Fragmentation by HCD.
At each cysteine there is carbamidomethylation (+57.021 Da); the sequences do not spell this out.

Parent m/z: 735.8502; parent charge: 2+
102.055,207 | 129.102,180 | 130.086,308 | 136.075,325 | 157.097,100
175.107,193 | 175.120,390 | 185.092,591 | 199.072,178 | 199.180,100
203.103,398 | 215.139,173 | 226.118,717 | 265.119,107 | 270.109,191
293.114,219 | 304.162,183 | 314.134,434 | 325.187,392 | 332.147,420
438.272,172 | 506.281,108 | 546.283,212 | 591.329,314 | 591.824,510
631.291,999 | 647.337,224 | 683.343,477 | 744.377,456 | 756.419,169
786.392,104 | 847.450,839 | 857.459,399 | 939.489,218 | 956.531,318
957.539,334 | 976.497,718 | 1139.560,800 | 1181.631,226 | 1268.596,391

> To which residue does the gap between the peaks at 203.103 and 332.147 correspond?
The gap is 129.044, which matches glutamate (E), residue mass 129.043.

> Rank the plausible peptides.
1) TTEYQ[Deamidated]LSTLEER - 0.99

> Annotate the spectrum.
- 102.055: Imm-E
- 136.075: Imm-Y
- 175.107: a2
- 175.120: y1
- 185.092: b2-H2O
- 203.103: b2
- 215.139: int TL
- 265.119: int EY-CO
- 293.114: int EY
- 304.162: y2
- 314.134: b3-H2O
- 332.147: b3
- 546.283: y4
- 647.337: y5
- 847.450: y7
- 976.497: y8
- 1139.560: y9
- 1268.596: y10

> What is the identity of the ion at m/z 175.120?
The ion y1 gives the peak at m/z 175.120; it corresponds to the last residue (R), charge 1+.

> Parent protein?
Keratin, type I cytoskeletal 20 (KRT20, P35900), residues 381 to 392.